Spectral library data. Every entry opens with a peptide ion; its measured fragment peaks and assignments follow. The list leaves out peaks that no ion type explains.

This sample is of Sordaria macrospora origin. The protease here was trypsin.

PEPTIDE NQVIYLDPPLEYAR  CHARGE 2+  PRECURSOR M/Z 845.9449
136.076 6 immonium Y
175.119 5 y1
185.165 1 internal VI-CO
213.160 2 internal VI
215.114 2 a2
226.082 19 b2-NH3
228.134 3 internal QV
243.109 100 b2
249.160 2 internal IY-CO
277.154 2 internal IY
314.181 4 a3
324.164 2 b3-H2O
325.149 13 b3-NH3
342.177 96 b3
376.224 1 internal VIY
392.181 2 internal YLD
409.219 7 y3
437.242 1 internal PPLE
438.235 6 b4-NH3
455.260 17 b4
590.332 1 a5
601.299 4 b5-NH3
618.325 4 b5
714.384 2 b6-NH3
748.397 5 y6
828.430 15 b7-H2O
960.473 13 y8
1073.562 9 y9
1236.630 20 y10
1237.633 26 y10 13C
1349.711 5 y11
Confidence in the match: 0.99

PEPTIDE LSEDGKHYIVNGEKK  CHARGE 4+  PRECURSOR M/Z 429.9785
129.102 100 y1-H2O
130.087 19 y1-NH3
136.076 60 immonium Y
147.113 28 y1
173.129 30 a2
186.124 8 internal GK
189.087 68 internal SE-CO
199.072 9 internal SE-H2O
201.123 16 b2
217.082 38 internal SE
257.198 8 y2-H2O
275.208 38 y2
301.113 11 internal NGE
461.272 30 y4
465.720 11 b8²⁺
475.769 6 y8²⁺
486.246 6 internal GKHY
544.300 16 y9²⁺
558.290 16 y5-NH3
575.316 77 y5
636.853 14 y11²⁺
657.357 11 y6-NH3
674.383 91 y6
749.893 5 y13-H2O²⁺
787.470 34 y7
902.437 32 a8
930.438 14 b8
950.533 25 y8
1087.593 17 y9
1387.735 73 y12
1498.762 18 y13-H2O
1603.815 37 y14
Confidence in the match: 0.99